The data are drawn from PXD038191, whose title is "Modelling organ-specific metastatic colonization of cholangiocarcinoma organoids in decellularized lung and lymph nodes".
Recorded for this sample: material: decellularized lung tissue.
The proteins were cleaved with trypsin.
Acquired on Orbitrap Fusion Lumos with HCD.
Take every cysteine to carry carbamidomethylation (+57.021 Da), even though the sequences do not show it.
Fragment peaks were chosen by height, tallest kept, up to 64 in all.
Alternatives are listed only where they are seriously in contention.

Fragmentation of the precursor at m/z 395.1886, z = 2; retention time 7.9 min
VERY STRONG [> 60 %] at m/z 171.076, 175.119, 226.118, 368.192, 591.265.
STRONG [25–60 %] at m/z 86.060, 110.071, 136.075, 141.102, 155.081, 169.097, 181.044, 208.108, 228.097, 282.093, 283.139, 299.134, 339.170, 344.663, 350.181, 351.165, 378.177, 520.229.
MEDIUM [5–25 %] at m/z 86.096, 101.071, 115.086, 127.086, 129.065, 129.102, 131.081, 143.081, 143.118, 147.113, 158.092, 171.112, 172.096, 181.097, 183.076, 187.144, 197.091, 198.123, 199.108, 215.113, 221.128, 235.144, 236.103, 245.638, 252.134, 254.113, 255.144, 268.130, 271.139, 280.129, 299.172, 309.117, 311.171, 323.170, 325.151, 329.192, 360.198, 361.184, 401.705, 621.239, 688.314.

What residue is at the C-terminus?
Arginine [R].

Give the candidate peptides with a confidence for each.
  TPACAGGR | 0.99

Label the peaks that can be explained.
y1 (175.119) | y4 (360.198) | y5 (520.229) | y6 (591.265) | y7 (688.314) | y7(2+) (344.663) | b2 (199.108) | y1-NH3 (158.092) | y2-NH3 (215.113) | b2-H2O (181.097) | b3-H2O (252.134) | a2 (171.112)

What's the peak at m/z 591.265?
At m/z 591.265 the ion is y6, which denotes the last 6 residues (ACAGGR), charge 1+.

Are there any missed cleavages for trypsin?
No site was missed.